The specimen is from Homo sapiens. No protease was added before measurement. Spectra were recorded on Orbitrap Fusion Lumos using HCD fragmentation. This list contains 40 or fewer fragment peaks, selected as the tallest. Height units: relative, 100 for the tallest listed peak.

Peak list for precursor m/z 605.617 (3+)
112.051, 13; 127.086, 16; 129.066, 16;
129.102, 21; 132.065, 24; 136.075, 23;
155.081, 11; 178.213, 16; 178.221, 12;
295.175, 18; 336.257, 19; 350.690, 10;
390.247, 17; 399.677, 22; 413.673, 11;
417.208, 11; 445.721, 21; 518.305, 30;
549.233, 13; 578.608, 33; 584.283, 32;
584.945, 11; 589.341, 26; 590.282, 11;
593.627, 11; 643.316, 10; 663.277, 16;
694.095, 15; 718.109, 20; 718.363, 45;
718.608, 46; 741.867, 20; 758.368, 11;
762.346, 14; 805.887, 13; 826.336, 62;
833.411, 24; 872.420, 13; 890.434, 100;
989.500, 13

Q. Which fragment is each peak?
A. y8 = 890.43, b7 = 826.34, precursor-CH4SO+++ = 584.28, y4 = 518.31, y5 = 589.34, y7 = 833.41, immonium Y = 136.08, y8++ = 445.72, y13++ = 741.87, y5++ = 295.18, y3 = 390.25, b6 = 663.28, b7-CH4SO = 762.35, b10++ = 549.23, y9 = 989.50, y8-H2O = 872.42, y14++ = 805.89, b7++ = 413.67, y7++ = 417.21, y6-H2O++ = 350.69

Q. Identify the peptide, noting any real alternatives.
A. M[Oxidation]GQKDSYVGDEAQSKR (0.99)

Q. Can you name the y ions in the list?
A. y3, y4, y5, y7, y8, y9, y13 and y14.

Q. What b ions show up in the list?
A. b6, b7 and b10.